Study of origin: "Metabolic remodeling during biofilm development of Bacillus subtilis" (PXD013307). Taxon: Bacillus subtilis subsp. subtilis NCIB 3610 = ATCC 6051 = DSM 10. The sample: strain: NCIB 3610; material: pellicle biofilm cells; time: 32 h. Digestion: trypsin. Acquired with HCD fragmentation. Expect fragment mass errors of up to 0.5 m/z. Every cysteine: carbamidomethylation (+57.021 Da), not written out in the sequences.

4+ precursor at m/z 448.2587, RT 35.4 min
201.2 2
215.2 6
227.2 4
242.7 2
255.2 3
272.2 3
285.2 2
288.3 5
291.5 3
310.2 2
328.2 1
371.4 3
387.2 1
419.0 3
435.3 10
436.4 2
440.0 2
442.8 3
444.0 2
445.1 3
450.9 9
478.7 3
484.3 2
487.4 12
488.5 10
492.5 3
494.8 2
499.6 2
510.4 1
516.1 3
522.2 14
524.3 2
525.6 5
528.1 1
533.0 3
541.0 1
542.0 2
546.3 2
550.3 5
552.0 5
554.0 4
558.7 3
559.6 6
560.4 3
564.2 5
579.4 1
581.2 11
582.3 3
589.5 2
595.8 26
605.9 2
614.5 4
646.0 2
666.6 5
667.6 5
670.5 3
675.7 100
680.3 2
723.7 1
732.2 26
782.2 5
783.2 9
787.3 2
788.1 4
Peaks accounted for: [(272.2, "y(2)"), (581.2, "y(5)"), (680.3, "y(6)"), (487.4, "y(8)²⁺"), (552.0, "y(9)²⁺"), (595.8, "y(10)²⁺"), (675.7, "y(11)²⁺"), (450.9, "y(11)³⁺"), (732.2, "y(12)²⁺"), (522.2, "y(13)³⁺"), (227.2, "b(2)"), (310.2, "b(3)-H2O"), (582.3, "y(5) iso1")]
Peptide call: ILTICSEHRVPIVPR [99%]
PTMs: only the fixed ones
Formula: C79H136N24O21S
Theoretical neutral mass: 1789.0033 Da
Share of listed intensity explained: 57%
Bond coverage: 9 of 14